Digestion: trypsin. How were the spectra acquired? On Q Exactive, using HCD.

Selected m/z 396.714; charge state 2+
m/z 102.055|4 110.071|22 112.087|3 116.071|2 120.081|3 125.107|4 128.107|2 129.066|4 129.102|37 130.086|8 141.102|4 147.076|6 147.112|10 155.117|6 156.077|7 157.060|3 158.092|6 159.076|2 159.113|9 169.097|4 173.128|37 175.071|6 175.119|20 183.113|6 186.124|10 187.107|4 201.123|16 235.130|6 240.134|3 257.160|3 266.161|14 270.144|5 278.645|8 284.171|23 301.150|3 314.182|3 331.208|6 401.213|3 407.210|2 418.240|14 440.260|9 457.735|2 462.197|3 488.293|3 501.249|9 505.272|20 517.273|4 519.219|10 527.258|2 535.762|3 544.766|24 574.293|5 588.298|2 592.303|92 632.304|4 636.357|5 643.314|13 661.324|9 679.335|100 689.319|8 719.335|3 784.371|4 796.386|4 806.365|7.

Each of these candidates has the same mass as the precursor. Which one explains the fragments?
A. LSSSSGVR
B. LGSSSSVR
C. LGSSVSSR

A.

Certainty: 99%
Interpreted peaks:
  112.09 R-NH3 immonium
  147.08 int(SS-CO)
  157.06 int(SS-H2O)
  158.09 y1-NH3
  173.13 a2
  175.07 int(SS)
  175.12 y1
  183.11 b2-H2O
  201.12 b2
  257.16 y2-NH3
  270.14 b3-H2O
  314.18 y3-NH3
  331.21 y3
  401.21 y4-NH3
  418.24 y4
  505.27 y5
  574.29 y6-H2O
  592.30 y6
  661.32 y7-H2O
  679.34 y7